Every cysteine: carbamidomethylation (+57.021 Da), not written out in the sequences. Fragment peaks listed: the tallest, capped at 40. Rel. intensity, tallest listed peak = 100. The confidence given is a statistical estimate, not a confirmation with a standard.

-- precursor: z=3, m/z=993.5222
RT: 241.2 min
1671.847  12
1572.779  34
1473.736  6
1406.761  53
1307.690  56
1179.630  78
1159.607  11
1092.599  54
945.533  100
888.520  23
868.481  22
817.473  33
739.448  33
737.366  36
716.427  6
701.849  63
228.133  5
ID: AVRAELVESGFNEAVVQSFGATTDLLVR - 90%
Mods: none
Monoisotopic mass: 2977.5509 Da
Precursor mass error: -2.1 ppm
Protein match: Protein-export membrane protein SecF (secF, Q88PL4)
Organism: Pseudomonas putida
Stretches of unproven order: A1-V7, S9-F11, N12-E13, T23-R28
Fragment annotation:
716.427	y6
817.473	y7
888.520	y8
945.533	y9
1092.599	y10
1179.630	y11
1307.690	y12
1406.761	y13
739.448	b7
868.481	b8
1159.607	b11
701.849	b13 2+
1473.736	b14
737.366	b14 2+
1572.779	b15
1671.847	b16
228.133	internal VQ

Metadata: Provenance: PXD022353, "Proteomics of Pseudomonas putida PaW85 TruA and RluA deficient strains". The sample is from Pseudomonas putida KT2440. Conditions of this sample: strain: PaW85 (KT2440 isogenic); material: whole cells; genotype: truA deletion; medium: M9 glucose + casamino acids; time: mid-log phase. Digestion of the proteins employed trypsin. MS instrument: LTQ Orbitrap XL.